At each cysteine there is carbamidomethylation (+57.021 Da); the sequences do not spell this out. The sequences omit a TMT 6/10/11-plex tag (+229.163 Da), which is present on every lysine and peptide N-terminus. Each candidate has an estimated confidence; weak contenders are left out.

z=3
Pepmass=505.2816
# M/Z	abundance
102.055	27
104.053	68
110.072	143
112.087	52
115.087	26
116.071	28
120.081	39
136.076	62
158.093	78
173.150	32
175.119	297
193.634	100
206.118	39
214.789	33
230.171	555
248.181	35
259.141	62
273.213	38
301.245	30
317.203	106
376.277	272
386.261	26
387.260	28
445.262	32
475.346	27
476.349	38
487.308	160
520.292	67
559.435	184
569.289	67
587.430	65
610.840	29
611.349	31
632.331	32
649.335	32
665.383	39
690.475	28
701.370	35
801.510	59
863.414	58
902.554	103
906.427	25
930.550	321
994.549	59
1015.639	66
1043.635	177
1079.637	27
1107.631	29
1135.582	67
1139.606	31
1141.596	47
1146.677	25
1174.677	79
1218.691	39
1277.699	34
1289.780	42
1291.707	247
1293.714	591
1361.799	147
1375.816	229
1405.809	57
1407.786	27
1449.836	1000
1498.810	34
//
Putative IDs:
  KM[+15.9949]MEIMTR: low
  KMM[+15.9949]EIMTR: low
Localization is not certain.
Organism: Homo sapiens
Assignments (top candidate): immonium E = 102.055 | immonium M = 104.053 | immonium R-NH3 = 112.087 | y1-NH3 = 158.093 | y1 = 175.119 | tag ion = 230.171 | y2-NH3 = 259.141 | y4 = 520.292 | a1 = 559.435 | b1 = 587.430 | b6-H2O²⁺ = 610.840 | y5 = 649.335 | b3-CH4SO = 801.510 | y7-CH4SO = 863.414 | b4-CH4SO = 930.550 | b4 = 994.549 | b5-CH4SO = 1043.635 | a5 = 1079.637 | b5 = 1107.631 | b6-CH4SO = 1174.677

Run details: Organism(s): Homo sapiens. Proteins were cut into peptides with trypsin. The instrument in this experiment was Q Exactive HF-X. Charge deconvolution was applied to those fragments whose charge was readable.